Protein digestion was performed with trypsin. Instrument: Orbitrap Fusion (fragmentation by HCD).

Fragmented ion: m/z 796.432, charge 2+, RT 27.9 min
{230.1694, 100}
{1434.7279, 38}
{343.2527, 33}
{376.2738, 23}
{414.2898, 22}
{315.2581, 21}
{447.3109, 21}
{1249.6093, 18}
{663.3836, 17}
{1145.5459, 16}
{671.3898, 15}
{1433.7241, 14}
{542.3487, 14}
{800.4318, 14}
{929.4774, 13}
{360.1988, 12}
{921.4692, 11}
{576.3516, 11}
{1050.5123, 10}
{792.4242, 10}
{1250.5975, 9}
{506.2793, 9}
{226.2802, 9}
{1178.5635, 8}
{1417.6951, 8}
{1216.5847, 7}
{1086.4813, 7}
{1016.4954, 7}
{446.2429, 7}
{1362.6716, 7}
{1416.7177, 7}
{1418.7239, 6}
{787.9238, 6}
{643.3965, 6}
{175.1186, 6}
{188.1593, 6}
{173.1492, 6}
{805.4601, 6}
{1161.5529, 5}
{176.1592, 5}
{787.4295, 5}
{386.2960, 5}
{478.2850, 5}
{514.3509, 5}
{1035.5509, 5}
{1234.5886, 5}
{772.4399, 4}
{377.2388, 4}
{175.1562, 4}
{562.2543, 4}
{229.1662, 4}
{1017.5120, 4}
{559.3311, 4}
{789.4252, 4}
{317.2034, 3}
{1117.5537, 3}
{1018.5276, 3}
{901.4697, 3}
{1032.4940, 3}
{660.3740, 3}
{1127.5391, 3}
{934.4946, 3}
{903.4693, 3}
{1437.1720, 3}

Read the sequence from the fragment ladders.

Charge 2+ and m/z 796.432 put the neutral mass of the precursor at 1590.849 Da.

y ladder (C-terminus first), start = water + proton (19.018):
y1 376.2738: +357.2560 = K(+229.16)
y2 447.3109: +71.0371 = A
y3 576.3516: +129.0407 = E
y4 663.3836: +87.0320 = S
y5 792.4242: +129.0406 = E
y6 921.4692: +129.0450 = E
y7 1050.5123: +129.0431 = E
y8 1178.5635: +128.0512 = Q
y9 1249.6093: +71.0458 = A
The gap from the last y ion to the whole peptide (MH+) is 342.25, which corresponds to L/I with the terminal +229.16

The b series goes from the N-terminus, and its starting value is a proton (1.007):
b1 343.2527: +342.2454 = L/I with the terminal +229.16
b2 414.2898: +71.0371 = A
b3 542.3487: +128.0589 = Q
b4 671.3898: +129.0411 = E
b5 800.4318: +129.0420 = E
b6 929.4774: +129.0456 = E
b7 1016.4954: +87.0180 = S
b8 1145.5459: +129.0505 = E
b9 1216.5847: +71.0388 = A
Gap between the last b ion and the whole peptide (MH+, less water): 357.26 = K(+229.16)

Result: [+229.1629]-LAQEEESEAK[+229.1629], 1590.851 Da (calculated). The masses do not tell L from I, so that choice is not read from the ladders.

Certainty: 99%
Labelled peaks: 376.2738 y1 +K[+229.1629], 447.3109 y2 +A, 576.3516 y3 +E, 663.3836 y4 +S, 792.4242 y5 +E, 921.4692 y6 +E, 1050.5123 y7 +E, 1178.5635 y8 +Q, 1249.6093 y9 +A, 343.2527 b1 +[+229.1629]-L, 414.2898 b2 +A, 542.3487 b3 +Q, 671.3898 b4 +E, 800.4318 b5 +E, 929.4774 b6 +E, 1016.4954 b7 +S, 1145.5459 b8 +E, 1216.5847 b9 +A, 559.3311 y3-NH3, 1032.4940 y7-H2O, 1161.5529 y8-NH3, 1127.5391 b8-H2O, 315.2581 a1, 386.2960 a2, 514.3509 a3, 643.3965 a4, 772.4399 a5, 1117.5537 a8, 787.4295 precursor-H2O++, 787.9238 precursor-NH3++, 230.1694 cleaved tag